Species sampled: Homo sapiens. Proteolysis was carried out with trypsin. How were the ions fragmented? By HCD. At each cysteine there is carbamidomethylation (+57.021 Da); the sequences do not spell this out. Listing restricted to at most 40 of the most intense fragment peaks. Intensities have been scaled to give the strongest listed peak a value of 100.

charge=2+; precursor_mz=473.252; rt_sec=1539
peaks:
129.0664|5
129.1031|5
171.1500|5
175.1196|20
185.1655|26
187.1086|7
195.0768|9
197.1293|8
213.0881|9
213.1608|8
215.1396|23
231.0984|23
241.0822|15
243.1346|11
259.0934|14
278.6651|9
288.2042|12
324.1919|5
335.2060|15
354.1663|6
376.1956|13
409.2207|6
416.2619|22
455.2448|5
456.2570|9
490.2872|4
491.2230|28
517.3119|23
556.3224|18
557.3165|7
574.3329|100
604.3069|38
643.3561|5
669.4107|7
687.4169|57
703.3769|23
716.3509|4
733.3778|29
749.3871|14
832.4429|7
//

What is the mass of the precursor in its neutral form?
The expression (m/z − 1.00728) × 2 evaluates to 944.489 Da.

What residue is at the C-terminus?
Residue: arginine (R).

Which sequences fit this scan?
EELGTQLR
How sure: very high, 99%

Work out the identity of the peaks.
574.3329 -> y5, 687.4169 -> y6, 517.3119 -> y4, 215.1396 -> int. EL-CO, 231.0984 -> a2, 416.2619 -> y3, 175.1196 -> y1, 556.3224 -> y5-H2O, 241.0822 -> b2-H2O, 335.2060 -> y6-H2O^2, 259.0934 -> b2, 288.2042 -> y2, 243.1346 -> int. EL, 278.6651 -> y5-H2O^2, 669.4107 -> y6-H2O, 354.1663 -> b3-H2O

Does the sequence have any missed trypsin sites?
Missed cleavages: none.

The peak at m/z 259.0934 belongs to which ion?
The m/z 259.0934 peak is b2, meaning the first 2 residues (EE), charge 1+.

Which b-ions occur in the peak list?
b2.